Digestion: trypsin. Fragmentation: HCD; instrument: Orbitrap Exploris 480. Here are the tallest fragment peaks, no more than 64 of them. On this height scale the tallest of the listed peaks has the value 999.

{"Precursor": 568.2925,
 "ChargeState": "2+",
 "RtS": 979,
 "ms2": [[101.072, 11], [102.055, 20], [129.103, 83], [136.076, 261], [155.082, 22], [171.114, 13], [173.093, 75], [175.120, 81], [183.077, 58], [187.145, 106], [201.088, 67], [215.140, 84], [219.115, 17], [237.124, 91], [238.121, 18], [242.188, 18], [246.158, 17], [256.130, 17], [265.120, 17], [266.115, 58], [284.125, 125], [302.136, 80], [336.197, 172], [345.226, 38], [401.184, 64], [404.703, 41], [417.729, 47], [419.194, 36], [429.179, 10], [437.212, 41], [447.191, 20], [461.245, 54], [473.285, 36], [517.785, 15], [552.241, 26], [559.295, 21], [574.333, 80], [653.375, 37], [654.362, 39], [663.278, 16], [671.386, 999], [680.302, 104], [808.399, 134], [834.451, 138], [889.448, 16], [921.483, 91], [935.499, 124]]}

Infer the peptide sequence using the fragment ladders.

The neutral mass calculated from the precursor m/z 568.2925 and charge 2+ is 1134.570 Da.

The y series is read from the C-terminus and starts from water plus a proton (19.018):
y1 175.120: +156.102 = R
y3 345.226: +170.106 = perhaps A + V, or G + L/I (order unknown)
y4 473.285: +128.059 = Q
y5 574.333: +101.048 = T
y6 671.386: +97.053 = P
y7 834.451: +163.065 = Y
y8 935.499: +101.048 = T
From: last y ion; to: whole peptide (MH+); difference: 200.08 = perhaps A + E, or C + P (order unknown)

Reading from the N-terminal end, the b series starts at a proton (1.007):
b2 201.088: +200.081 = perhaps A + E, or C + P (order unknown)
b3 302.136: +101.048 = T

That gives [gap 200.081]TYPTQ[gap 170.106]R; these steps do not settle the rest.

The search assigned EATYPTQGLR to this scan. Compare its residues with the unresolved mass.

- EA: calculated 200.080, observed 200.081
- GL: calculated 170.106, observed 170.106
The peptide's calculated mass is 1134.567 Da.

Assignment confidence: very strong, 99%
What each peak is: [(101.072, "imm Q"), (102.055, "a1+"), (136.076, "imm Y"), (171.114, "int. GL"), (173.093, "a2+"), (175.120, "y1+"), (183.077, "b2-H2O+"), (201.088, "b2+"), (237.124, "int. TY-CO"), (265.120, "int. TY"), (284.125, "b3-H2O+"), (302.136, "b3+"), (336.197, "y6++"), (345.226, "y3+"), (417.729, "y7++"), (447.191, "b4-H2O+"), (473.285, "y4+"), (574.333, "y5+"), (653.375, "y6-H2O+"), (654.362, "y6-NH3+"), (671.386, "y6+"), (834.451, "y7+"), (935.499, "y8+")]
Probable co-eluting peptide: TLIKQDFDR (2+, m/z 568.31): b2+ 215.140, y4+ 552.241, y5+ 680.302, y6+ 808.399, y7+ 921.483